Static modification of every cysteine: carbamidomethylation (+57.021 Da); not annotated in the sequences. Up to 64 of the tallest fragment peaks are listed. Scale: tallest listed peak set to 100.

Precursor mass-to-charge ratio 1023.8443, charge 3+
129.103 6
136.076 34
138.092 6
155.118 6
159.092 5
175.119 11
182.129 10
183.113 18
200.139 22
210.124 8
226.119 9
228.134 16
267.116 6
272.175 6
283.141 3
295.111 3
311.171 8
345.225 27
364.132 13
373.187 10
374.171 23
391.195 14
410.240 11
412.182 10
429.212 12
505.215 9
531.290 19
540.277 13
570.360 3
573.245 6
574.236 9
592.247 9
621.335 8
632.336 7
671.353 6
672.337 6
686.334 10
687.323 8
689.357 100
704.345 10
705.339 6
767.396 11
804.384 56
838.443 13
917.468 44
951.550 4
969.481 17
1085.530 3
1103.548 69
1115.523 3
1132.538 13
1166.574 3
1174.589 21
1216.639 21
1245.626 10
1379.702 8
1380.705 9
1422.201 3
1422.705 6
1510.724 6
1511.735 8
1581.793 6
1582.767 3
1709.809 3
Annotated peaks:
| m/z | ion |
|---|---|
| 175.119 | y1 |
| 345.225 | y3 |
| 531.290 | y5 |
| 632.336 | y6 |
| 689.357 | y7 |
| 804.384 | y8 |
| 917.468 | y9 |
| 1103.548 | y10 |
| 1216.639 | y11 |
| 1379.702 | y12 |
| 1510.724 | y13 |
| 1174.589 | y21++ |
| 228.134 | b2 |
| 391.195 | b3 |
| 671.353 | y7-H2O |
| 672.337 | y7-NH3 |
| 1085.530 | y10-H2O |
| 210.124 | b2-H2O |
| 373.187 | b3-H2O |
| 374.171 | b3-NH3 |
| 505.215 | b4-NH3 |
| 592.247 | b5-NH3 |
| 704.345 | b6-H2O |
| 1115.523 | b10-H2O |
| 200.139 | a2 |
| 226.119 | internal-PQ |
| 267.116 | internal-YM-CO |
| 283.141 | internal-PQG |
| 295.111 | internal-YM |
| 412.182 | internal-PQGE |
| 540.277 | internal-PQGEK |
| 136.076 | Imm-Y |
| 159.092 | Imm-W |
| 1380.705 | y12 M+1 |
| 1511.735 | y13 M+1 |
Shortlist:
#1 QVYMSLPQGEKVQAMYIWIDGTGEGLR (99%)
Mods: none
Chemical formula: C137H213N35O41S2
Explained intensity: 72%
Backbone bonds with an ion: 14 of 26
Source protein: Glutamine synthetase (GLUL, P15104)
Taxon: Homo sapiens
Precursor neutral mass: 3068.511 Da
Residues the ladder does not order: Q1-V2, M4-L6, P7-A14, G23-E24, G25-L26

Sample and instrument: Organism of origin: Homo sapiens. Proteins were subjected to digestion with trypsin. Peptide fragmentation: HCD.